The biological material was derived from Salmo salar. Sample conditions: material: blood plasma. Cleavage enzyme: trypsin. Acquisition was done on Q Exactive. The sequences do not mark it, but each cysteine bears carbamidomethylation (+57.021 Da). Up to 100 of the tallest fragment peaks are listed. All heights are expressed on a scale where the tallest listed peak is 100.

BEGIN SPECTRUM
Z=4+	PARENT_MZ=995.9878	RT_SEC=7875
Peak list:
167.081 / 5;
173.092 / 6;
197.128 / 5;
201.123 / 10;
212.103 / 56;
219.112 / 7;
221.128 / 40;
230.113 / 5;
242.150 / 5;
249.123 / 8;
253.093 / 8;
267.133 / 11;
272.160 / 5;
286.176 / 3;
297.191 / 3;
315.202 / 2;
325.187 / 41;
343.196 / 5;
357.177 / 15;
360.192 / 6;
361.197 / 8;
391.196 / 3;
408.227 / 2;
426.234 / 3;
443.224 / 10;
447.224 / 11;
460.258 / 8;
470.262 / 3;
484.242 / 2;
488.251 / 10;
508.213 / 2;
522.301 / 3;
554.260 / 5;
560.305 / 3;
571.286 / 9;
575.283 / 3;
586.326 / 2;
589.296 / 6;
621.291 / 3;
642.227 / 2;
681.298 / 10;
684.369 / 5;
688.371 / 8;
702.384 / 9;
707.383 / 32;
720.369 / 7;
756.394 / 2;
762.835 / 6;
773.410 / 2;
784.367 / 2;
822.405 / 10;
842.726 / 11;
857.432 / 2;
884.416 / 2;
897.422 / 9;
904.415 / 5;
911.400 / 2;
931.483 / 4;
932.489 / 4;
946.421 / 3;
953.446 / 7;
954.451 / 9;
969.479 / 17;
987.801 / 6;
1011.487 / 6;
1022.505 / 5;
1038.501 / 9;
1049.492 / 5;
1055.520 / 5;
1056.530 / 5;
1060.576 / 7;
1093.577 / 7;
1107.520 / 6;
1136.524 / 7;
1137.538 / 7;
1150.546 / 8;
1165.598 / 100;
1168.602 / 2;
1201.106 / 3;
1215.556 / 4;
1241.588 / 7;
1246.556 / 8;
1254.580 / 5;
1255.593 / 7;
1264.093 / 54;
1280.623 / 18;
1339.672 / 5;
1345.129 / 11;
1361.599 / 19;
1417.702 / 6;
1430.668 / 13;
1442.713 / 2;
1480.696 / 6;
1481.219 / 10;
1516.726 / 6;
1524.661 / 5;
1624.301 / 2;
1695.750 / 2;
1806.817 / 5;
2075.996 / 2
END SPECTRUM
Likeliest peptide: TFPNLYTLATGLYPESHGIVGNSMHDPVFDANFSLR (prob. 0.90)
Modifications: none; Precursor mass error: +0.4 ppm; Explained intensity: 49%; Bonds covered: 14 of 35; Organism: Salmo salar; Order not shown by the fragments: T1-F2, P3-A9, T10-L12, P14-E15, S16-H17, G18-I19, G21-H25, P27-V28, A31-N32, F33-R36
Fragment matches: 1165.598 = y10, 212.103 = internal ATG-H2O, 325.187 = internal PNL, 221.128 = a2, 707.383 = y6, 1280.623 = y11, 969.479 = y8, 842.726 = y23+++, 1345.129 = y24++, 488.251 = internal PNLY, 822.405 = y7, 702.384 = internal PNLYTL, 1038.501 = y19++, 1150.546 = y21++, 249.123 = b2, 953.446 = y17++, 589.296 = internal PNLYT, 1480.696 = y27++, 1254.580 = y23-H2O++, 272.160 = internal TGL, 1806.817 = y16, 343.196 = internal LATG, 230.113 = internal ATG, 932.489 = b8-H2O, 286.176 = internal TLA, 391.196 = internal NLY, 522.301 = y4, 508.213 = internal PESHG, 2075.996 = y19